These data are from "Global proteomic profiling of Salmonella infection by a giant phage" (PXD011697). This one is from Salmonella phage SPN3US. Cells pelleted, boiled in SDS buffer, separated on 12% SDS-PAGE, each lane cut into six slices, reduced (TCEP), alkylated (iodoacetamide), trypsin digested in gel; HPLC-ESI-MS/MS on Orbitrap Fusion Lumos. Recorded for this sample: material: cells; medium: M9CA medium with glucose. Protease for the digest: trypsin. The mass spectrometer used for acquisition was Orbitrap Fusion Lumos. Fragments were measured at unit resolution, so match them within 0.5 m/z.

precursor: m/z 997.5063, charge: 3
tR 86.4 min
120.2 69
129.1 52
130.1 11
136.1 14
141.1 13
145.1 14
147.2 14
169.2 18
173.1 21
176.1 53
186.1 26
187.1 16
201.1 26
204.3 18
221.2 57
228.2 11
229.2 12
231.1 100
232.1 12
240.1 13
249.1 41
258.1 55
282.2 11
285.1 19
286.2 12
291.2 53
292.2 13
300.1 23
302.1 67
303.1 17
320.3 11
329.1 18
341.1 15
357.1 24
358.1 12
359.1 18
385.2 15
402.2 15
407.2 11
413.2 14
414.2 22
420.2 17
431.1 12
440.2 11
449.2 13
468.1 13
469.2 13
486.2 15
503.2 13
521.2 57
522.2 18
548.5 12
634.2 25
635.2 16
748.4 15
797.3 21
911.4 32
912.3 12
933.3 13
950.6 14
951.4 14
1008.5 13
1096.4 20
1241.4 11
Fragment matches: y1 147.2, y3 291.2, y4 420.2, y5 521.2, y6 634.2, y7 797.3, y8 911.4, y9 1096.4, y13(2+) 748.4, y17(2+) 1008.5, b2 249.1, b3 320.3, b4 449.2, y1-H2O 129.1, y2-H2O 186.1, y4-H2O 402.2, y5-H2O 503.2, b2-H2O 231.1, b3-H2O 302.1, b4-H2O 431.1, a2 221.2, immonium F 120.2, immonium Y 136.1, y5+i 522.2, y8+i 912.3
Best candidate: FTAEGVQEIDYKDIATLK[Carbamidomethyl]NYITESGK [85%]; another sequence or form [15%]
PTMs: carbamidomethylation on K18
Molecular formula: C133H208N32O46
Calculated mass: 2989.4920 Da
Observed mass: 2989.497 Da
Order taken from the database: F1-T2, G5-I9, D10-D13, I14-L17, S24-G25